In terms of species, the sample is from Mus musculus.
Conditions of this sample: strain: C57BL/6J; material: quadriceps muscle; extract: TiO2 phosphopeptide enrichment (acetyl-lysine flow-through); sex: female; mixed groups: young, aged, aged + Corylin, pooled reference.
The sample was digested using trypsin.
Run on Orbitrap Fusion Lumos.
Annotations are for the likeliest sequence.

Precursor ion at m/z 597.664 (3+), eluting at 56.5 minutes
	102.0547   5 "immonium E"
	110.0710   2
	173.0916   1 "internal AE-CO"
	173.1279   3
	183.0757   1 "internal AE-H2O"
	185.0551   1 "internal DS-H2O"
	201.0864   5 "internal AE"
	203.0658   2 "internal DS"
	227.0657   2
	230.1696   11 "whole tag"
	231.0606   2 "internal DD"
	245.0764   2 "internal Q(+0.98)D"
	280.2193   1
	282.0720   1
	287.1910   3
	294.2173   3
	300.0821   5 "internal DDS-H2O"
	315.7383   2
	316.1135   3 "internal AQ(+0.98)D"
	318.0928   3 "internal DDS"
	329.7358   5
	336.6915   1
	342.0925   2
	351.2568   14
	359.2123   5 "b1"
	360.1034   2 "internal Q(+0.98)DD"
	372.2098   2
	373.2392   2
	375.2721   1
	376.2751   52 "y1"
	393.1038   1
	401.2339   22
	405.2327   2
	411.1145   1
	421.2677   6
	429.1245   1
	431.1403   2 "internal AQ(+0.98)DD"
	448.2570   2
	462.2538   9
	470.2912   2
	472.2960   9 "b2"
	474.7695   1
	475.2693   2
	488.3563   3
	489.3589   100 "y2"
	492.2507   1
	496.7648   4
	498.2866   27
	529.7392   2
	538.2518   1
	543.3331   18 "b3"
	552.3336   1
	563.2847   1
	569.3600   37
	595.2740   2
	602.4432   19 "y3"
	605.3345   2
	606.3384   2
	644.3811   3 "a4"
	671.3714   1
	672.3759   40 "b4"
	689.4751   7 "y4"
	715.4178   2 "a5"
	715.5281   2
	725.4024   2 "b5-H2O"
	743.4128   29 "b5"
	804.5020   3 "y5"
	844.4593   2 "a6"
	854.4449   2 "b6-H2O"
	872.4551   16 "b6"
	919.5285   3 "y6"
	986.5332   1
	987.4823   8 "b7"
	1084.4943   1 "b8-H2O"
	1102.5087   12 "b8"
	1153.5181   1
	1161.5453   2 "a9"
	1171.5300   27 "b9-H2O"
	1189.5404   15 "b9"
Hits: {"(+229.16)-ELAEAQ(+0.98)DDSILK(+229.16)": "very strong"}
Formula: C72[13C]8H133N15[15N]2O28; Monoisotopic mass: 1789.9715 Da; Intensity explained: 70%; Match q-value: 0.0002; Species: Mus musculus; Observed mass: 1789.970 Da